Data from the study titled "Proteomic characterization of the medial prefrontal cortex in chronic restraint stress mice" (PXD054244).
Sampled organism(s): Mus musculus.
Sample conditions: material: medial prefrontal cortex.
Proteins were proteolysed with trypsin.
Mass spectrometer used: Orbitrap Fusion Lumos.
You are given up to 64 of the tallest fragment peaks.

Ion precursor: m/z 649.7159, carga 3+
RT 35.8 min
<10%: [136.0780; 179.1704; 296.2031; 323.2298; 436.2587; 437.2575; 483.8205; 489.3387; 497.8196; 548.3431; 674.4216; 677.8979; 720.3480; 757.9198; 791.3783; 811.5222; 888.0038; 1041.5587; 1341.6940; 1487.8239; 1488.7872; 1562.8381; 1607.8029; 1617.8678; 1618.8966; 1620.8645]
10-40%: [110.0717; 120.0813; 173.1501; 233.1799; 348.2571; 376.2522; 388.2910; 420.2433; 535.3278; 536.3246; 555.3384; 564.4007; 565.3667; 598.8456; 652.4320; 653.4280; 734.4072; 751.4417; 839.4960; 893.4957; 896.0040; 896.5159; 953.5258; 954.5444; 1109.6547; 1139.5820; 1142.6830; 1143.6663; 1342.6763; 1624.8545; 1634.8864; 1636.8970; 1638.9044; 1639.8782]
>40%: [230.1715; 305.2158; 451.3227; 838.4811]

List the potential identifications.
[TMTpro]-AK[TMTpro]WDSWNK[TMTpro] (secure)

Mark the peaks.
{"451.3227": "y1", "305.2158": "intact tag", "838.4811": "y4", "376.2522": "b1", "565.3667": "y2", "555.3384": "b4^2+", "348.2571": "a1", "751.4417": "y3", "1139.5820": "y6", "598.8456": "b5^2+", "734.4072": "y3-NH3", "1109.6547": "b4", "548.3431": "y2-NH3", "497.8196": "b3^2+"}

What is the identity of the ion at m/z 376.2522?
The signal at m/z 376.2522 corresponds to b1, namely the first residue (A), charge 1+.